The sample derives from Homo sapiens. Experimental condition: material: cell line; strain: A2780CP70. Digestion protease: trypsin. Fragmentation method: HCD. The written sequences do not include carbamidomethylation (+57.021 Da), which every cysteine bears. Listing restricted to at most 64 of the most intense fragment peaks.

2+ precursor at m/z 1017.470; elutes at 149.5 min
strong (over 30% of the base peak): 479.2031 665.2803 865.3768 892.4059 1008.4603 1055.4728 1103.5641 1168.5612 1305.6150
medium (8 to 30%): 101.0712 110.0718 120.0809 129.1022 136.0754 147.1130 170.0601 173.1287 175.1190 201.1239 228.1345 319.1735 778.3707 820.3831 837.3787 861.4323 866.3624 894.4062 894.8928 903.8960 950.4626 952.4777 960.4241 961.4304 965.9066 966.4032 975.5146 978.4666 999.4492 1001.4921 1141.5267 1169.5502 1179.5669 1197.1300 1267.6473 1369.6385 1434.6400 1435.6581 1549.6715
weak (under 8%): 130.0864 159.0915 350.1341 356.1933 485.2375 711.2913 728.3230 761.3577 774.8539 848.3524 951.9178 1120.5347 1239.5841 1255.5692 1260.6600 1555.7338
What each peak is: y1 +R = 175.1190 | y3 +SG = 319.1735 | y4 +C = 479.2031 | y5 +W = 665.2803 | y6 +L = 778.3707 | y7 +N = 892.4059 | y8 +Y = 1055.4728 | y9 +I = 1168.5612 | y10 +H = 1305.6150 | y11 +E = 1434.6400 | y12^2 +N = 774.8539 | y15^2 +NQE = 960.4241 | b2 +LN = 228.1345 | b3 +Q = 356.1933 | b4 +E = 485.2375 | b6 +NE = 728.3230 | b7 +H = 865.3768 | b8 +I = 978.4666 | b9 +Y = 1141.5267 | b10 +N = 1255.5692 | y14-18^2 = 894.4062 | y14-17^2 = 894.8928 | y15-17^2 = 951.9178 | b6-17 = 711.2913 | b7-17 = 848.3524 | b8-17 = 961.4304 | a8 = 950.4626 | p-17^2 = 1008.4603 | immonium Q = 101.0712 | immonium H = 110.0718 | immonium Y = 136.0754 | immonium W = 159.0915
Ranking:
- LNQENEHIYNLWCSGR isolated at M+1	highly likely
PTMs: only the fixed ones | Formula: C87H129N27O28S | Theoretical neutral mass: 2031.9221 Da | Matched intensity: 60% | Bond coverage: 14 of 15 | Protein: PAT complex subunit CCDC47 (CCDC47, Q96A33) | Residues: 197-212